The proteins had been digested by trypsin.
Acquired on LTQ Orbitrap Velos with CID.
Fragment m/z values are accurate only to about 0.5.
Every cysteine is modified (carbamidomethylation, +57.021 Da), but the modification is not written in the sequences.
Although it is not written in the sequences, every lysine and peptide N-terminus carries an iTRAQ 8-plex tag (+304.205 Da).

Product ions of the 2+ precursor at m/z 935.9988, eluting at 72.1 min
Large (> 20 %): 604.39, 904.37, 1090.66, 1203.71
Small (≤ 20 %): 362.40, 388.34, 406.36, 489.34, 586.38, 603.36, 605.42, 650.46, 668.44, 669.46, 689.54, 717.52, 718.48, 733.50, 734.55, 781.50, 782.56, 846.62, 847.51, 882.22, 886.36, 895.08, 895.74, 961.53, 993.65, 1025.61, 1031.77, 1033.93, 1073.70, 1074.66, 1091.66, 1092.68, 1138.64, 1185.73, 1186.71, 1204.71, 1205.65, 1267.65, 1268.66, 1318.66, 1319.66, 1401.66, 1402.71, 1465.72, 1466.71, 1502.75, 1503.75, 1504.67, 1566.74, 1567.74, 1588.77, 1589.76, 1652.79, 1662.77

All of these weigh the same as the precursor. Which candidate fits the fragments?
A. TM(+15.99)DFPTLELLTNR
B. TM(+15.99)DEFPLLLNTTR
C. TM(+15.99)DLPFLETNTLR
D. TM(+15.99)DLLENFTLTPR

C

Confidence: 99%
Annotation:
m/z 604.39: y5
m/z 846.62: y7
m/z 1090.66: y9
m/z 1203.71: y10
m/z 1318.66: y11
m/z 668.44: b3
m/z 781.50: b4
m/z 1267.65: b8
m/z 586.38: y5-H2O
m/z 1566.74: b11-NH3
m/z 605.42: y5 M+1
m/z 669.46: b3 M+1
m/z 782.56: b4 M+1
m/z 847.51: y7 M+1
m/z 1091.66: y9 M+1
m/z 1204.71: y10 M+1
m/z 1268.66: b8 M+1
m/z 1319.66: y11 M+1
m/z 1567.74: b11-NH3 M+1